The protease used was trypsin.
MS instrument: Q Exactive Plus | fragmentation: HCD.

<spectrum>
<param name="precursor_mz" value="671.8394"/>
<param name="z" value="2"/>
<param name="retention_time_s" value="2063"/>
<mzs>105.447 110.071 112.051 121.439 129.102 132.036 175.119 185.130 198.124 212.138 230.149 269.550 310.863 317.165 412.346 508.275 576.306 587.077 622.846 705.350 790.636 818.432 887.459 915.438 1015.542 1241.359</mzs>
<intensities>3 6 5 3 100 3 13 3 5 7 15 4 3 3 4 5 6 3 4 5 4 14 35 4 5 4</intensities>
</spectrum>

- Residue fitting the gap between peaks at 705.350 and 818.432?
  The spacing of 113.082 matches leucine or isoleucine (L/I), whose residue mass is 113.084.

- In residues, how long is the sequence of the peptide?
  It has 11 residues.

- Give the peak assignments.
  y1 175.119
b2-H2O 212.138
b2 230.149
y9-H3PO4++ 508.275
y5 576.306
precursor-H3PO4++ 622.846
y6 705.350
y7 818.432
y8-H3PO4 887.459
y9-H3PO4 1015.542

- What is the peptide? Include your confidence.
  1) TKKS[Phospho]LESINSR | 0.99

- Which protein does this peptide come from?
  Large ribosomal subunit protein eL30 (RPL30, P62888), residues 7 to 17.

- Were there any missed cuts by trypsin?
  The number of missed sites is 2: after K2 and K3.

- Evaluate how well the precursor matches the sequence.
  Using the theoretical m/z of 671.8399, one obtains an error of -0.8 ppm.

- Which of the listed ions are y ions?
  y1, y5, y6 and y7.